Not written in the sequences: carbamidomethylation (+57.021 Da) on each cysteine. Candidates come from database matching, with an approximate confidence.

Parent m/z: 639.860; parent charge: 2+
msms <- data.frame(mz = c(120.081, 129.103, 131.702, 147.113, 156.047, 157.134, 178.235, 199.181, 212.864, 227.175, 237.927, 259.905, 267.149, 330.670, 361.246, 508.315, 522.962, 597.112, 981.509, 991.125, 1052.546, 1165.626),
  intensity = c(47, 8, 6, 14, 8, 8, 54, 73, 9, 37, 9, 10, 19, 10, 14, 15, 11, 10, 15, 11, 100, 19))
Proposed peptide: LLADNLMFITK
Confidence: near certain, 99%
Runners-up: -
Mods: none
Calculated mass: 1277.7053 Da
Intensity explained: 67%
Bond coverage: 6 of 10
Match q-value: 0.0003
Assignments:
  1052.546 y9+
  199.181 a2+
  120.081 immonium F
  227.175 b2+
  1165.626 y10+
  508.315 y4+
  981.509 y8+
  147.113 y1+
  361.246 y3+
  129.103 y1-H2O+

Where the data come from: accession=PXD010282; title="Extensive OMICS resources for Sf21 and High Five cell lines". The study's record names Spodoptera frugiperda and Trichoplusia ni. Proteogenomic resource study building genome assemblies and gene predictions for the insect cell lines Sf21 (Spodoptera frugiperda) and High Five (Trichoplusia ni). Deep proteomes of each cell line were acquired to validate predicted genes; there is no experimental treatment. Conditions of this sample: strain: High Five; material: cells; extract: tryptic peptides, high pH reversed-phase prefractionated; method: MaxQuant Andromeda peak list, HCD FTMS. Enzymatic digestion was performed using trypsin. Multiply charged fragments may be listed at their singly charged m/z, since the data were charge-deconvoluted.